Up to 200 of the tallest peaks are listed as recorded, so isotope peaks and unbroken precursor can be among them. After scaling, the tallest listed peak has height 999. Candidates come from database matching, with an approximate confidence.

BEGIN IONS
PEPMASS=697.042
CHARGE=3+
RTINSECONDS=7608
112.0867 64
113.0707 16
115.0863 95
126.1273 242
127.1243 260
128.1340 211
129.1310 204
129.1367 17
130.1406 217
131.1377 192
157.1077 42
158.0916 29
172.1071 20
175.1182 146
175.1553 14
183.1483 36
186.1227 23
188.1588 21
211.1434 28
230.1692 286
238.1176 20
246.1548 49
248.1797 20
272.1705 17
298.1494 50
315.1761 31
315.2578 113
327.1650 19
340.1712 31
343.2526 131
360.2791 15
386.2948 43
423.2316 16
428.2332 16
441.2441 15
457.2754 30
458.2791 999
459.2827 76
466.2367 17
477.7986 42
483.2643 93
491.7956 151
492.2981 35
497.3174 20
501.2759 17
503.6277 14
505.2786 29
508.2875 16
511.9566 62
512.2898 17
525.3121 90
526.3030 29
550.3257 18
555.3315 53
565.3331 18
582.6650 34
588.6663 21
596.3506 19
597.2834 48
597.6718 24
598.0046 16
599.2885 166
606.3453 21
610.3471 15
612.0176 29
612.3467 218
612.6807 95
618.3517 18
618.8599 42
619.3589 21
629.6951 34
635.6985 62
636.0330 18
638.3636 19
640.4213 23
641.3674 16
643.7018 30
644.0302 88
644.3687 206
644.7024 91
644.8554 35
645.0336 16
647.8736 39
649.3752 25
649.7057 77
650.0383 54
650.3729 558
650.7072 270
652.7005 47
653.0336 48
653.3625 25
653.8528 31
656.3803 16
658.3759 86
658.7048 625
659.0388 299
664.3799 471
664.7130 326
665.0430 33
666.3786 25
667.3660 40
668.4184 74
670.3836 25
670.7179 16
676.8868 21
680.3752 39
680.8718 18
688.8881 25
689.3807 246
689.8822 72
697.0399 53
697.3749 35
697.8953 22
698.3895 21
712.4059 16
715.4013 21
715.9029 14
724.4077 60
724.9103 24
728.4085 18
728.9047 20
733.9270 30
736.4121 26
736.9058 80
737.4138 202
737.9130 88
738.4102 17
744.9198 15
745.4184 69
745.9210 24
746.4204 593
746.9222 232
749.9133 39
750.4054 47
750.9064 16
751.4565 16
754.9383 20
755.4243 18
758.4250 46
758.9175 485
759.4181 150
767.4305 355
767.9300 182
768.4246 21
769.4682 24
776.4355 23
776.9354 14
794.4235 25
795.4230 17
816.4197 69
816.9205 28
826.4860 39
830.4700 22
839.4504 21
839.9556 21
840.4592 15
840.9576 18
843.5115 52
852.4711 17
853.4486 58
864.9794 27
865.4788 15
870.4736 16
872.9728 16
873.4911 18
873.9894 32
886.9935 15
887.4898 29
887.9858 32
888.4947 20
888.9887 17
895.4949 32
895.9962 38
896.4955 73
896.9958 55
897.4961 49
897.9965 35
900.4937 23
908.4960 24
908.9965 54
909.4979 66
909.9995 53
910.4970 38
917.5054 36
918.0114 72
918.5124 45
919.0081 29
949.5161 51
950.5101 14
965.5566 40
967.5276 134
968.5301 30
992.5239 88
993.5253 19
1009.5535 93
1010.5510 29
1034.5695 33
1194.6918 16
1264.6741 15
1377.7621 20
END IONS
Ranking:
1) (tmt)-IDPLTGRPTTARPAS(ph)AR | 0.98
Calculated mass: 2088.1044 Da | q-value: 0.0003 | Protein match: Nephrocystin 3-like N-terminal domain-containing protein (CHLRE_01g039500v5, A0A2K3E799) | Position in protein: 465-481 | Measured neutral mass: 2088.104 Da | Residues the ladder does not order: P8-T10, P13-S15
What each peak is: imm(R-NH3) at 112.0867, tag reporter at 126.1273, tag reporter at 127.1243, tag reporter at 128.1340, tag reporter at 129.1310, tag reporter at 129.1367, tag reporter at 130.1406, tag reporter at 131.1377, y1-H2O at 157.1077, y1-NH3 at 158.0916, y1 at 175.1182, intact tag at 230.1692, y2 at 246.1548, y3-H3PO4 at 315.1761, a1 at 315.2578, b1 at 343.2526, b2 at 458.2791, b2 isotope at 459.2827, y5-H3PO4 at 483.2643, b7++ at 491.7956, b7++ isotope at 492.2981, y10-H3PO4++ at 505.2786, int. PLTGR at 525.3121, b3 at 555.3315, a4 at 640.4213, b10++ at 641.3674, precursor-H3PO4+++ at 664.3799, precursor-H3PO4+++ isotope at 664.7130, precursor-H3PO4+++ 2nd isotope at 665.0430, b4 at 668.4184, b11++ at 676.8868, precursor+++ at 697.0399, precursor+++ isotope at 697.3749, b12-NH3++ at 746.4204, b12-NH3++ isotope at 746.9222, b5-H2O at 751.4565, b12++ at 754.9383, y15-H3PO4++ at 767.4305, y15-H3PO4++ isotope at 767.9300, y15-H3PO4++ 2nd isotope at 768.4246, b5 at 769.4682, y15++ at 816.4197, y15++ isotope at 816.9205, b6 at 826.4860, b14-NH3++ at 830.4700, b15-H3PO4++ at 873.4911, b15-H3PO4++ isotope at 873.9894, b7-NH3 at 965.5566, y10-H3PO4 at 1009.5535, y10-H3PO4 isotope at 1010.5510

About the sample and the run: The sample was prepared from Chlamydomonas reinhardtii. Sample conditions: method: TMT 6-plex, Q Exactive Plus. Protease used: trypsin. The fragments were produced by HCD.